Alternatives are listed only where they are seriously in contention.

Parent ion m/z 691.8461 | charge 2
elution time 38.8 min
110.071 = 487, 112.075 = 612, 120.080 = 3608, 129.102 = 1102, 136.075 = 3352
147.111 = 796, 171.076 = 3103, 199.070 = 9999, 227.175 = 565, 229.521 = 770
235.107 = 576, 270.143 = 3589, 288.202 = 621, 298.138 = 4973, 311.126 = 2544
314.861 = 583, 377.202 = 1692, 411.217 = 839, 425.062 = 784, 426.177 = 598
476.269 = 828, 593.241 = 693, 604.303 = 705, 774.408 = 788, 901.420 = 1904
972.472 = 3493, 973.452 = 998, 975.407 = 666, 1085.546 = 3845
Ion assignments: {"y_1 +K": 147.111, "y_3 +TE": 377.202, "y_4 +V": 476.269, "y_7 +DFY": 901.420, "y_8 +A": 972.472, "y_9 +I": 1085.546, "b_2 +(+26.02)-DG": 199.070, "b_3 +V": 298.138, "b_4 +I": 411.217, "y_1-H2O": 129.102, "a_2": 171.076, "a_3": 270.143, "immonium F": 120.080, "immonium Y": 136.075}
Candidate: (+26.02)-DGVIADFYVTEK
Confidence in the match: 85%
Other contenders: another sequence or form (prob. 15%)
Calculated mass: 1381.6765 Da | Error: +0.8 ppm | Protein: Cell shape-determining protein MreB (mreB, H9L4S9) | Protein positions: 78-89 | Species: Vibrio cholerae

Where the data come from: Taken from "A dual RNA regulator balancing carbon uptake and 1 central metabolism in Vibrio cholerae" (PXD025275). Organism: Vibrio cholerae O1 biovar El Tor str. N16961. Conditions of this sample: material: cell lysate immunoprecipitate; genotype: wild type with SPA-tagged vcdP over-expression plasmid; treatment: anti-FLAG pull-down; medium: LB; time: mid-log phase. The proteins had been digested by trypsin. Spectra were recorded on Q Exactive Plus using HCD fragmentation.